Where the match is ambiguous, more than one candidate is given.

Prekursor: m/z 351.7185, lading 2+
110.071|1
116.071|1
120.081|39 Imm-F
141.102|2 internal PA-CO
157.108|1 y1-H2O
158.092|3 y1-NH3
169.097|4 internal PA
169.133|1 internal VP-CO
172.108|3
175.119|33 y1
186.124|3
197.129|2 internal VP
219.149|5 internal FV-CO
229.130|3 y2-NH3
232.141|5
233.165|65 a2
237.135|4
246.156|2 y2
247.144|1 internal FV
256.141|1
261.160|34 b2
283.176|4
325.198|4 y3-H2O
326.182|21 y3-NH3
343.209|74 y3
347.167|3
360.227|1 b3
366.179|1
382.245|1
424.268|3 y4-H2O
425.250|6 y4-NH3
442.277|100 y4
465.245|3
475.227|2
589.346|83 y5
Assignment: IFVPAR
Confidence: confident, 99%
Mass error: +0.0 ppm | Cleavages seen: 5 of 5 | Protein match: NADH dehydrogenase [ubiquinone] iron-sulfur protein 4, mitochondrial (NDUFS4, O43181) | Species: Homo sapiens | Residues the ladder does not order: none

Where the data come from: The sample derives from Homo sapiens. The protease here was trypsin. Peptides were fragmented with HCD.